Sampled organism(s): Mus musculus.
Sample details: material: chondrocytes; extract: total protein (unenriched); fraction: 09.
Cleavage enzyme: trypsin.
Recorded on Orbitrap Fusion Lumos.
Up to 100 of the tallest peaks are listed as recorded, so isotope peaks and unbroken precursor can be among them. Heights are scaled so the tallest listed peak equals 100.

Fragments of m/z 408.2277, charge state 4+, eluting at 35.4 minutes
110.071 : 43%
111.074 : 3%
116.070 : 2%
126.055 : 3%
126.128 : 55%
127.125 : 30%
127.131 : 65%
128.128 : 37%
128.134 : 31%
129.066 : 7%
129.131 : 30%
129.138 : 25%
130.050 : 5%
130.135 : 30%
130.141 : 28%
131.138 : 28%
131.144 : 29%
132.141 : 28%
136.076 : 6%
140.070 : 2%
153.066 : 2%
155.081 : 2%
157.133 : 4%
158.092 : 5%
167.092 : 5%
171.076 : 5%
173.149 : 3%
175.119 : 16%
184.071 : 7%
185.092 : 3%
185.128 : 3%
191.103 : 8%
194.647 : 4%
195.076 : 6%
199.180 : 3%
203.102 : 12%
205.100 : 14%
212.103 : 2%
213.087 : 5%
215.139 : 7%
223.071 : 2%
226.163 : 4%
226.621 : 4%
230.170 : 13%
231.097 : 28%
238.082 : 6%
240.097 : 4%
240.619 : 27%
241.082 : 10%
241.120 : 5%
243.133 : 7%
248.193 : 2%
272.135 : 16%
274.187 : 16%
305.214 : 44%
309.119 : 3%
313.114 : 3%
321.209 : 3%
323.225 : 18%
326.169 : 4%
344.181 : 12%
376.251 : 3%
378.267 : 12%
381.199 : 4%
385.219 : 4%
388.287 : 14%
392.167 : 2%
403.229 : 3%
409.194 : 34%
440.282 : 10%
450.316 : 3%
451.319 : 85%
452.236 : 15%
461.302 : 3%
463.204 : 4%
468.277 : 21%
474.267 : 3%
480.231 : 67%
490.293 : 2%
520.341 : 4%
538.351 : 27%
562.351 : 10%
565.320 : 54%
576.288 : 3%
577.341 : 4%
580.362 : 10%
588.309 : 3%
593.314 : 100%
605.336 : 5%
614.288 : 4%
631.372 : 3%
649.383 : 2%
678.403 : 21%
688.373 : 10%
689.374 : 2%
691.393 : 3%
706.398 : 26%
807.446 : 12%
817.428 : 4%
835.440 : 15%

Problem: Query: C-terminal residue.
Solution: Lysine, symbol K.

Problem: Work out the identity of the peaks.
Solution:
* 451.319 = y1 +K(+304.21)
* 226.163 = y1^2
* 538.351 = y2 +S
* 272.135 = b2 +RD
* 205.100 = b3^2 +H
* 480.231 = b4 +A
* 240.619 = b4^2
* 593.314 = b5 +L
* 706.398 = b6 +L
* 835.440 = b7 +E
* 520.341 = y2-H2O
* 649.383 = y3-NH3
* 392.167 = b3-NH3
* 463.204 = b4-NH3
* 576.288 = b5-NH3
* 817.428 = b7-H2O
* 381.199 = a3
* 452.236 = a4
* 565.320 = a5
* 678.403 = a6
* 807.446 = a7
* 157.133 = internal AL-CO
* 185.128 = internal AL
* 215.139 = internal LE-CO
* 243.133 = internal LE
* 110.071 = imm H
* 305.214 = tag ion
* 126.128 = reporter
* 127.125 = reporter
* 127.131 = reporter
* 128.128 = reporter
* 128.134 = reporter
* 129.131 = reporter
* 129.138 = reporter
* 130.135 = reporter
* 130.141 = reporter
* 131.138 = reporter
* 131.144 = reporter
* 132.141 = reporter
* 111.074 = imm H 13C
* 241.120 = b4^2 13C

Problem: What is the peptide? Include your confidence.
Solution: RDHALLEEQSK(+304.21)
Reliability: high, 99%

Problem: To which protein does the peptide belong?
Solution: Alpha-actinin-4 (Actn4, P57780), residues 634 to 644.

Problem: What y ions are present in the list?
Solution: y1 and y2.

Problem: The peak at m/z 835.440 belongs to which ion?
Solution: m/z 835.440 is b7: the first 7 residues (RDHALLE), charge 1+.

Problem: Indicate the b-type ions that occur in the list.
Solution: b2, b3, b4, b5, b6 and b7.